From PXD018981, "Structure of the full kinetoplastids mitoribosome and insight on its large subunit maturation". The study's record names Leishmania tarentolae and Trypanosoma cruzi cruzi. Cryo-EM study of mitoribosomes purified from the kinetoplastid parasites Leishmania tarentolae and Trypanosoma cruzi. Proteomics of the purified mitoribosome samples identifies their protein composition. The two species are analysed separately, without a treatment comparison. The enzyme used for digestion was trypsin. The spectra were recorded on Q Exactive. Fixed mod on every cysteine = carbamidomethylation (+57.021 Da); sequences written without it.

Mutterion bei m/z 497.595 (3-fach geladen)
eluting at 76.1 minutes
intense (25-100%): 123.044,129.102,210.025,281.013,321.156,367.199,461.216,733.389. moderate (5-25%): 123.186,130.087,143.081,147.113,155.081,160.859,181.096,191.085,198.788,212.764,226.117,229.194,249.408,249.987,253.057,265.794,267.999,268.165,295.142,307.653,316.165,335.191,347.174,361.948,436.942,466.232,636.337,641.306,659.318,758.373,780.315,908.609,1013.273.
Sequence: SMKNPTVPGLMSTK
Estimated confidence: 99%
Modified residues: none | Formula: C63H111N17O20S2 | Explained intensity: 51% | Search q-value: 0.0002 | Order taken from the database: S1-K3, P5-T6, G9-L10, S12-T13
Peaks accounted for: 129.102: y1-18, 130.087: y1-17, 147.113: y1, 155.081: int. PG, 191.085: a2, 268.165: int. PGL, 321.156: b6-18(2+), 335.191: y3, 347.174: b3, 367.199: y7(2+), 461.216: b4, 466.232: y4, 636.337: y6, 641.306: b6-18, 659.318: b6, 733.389: y7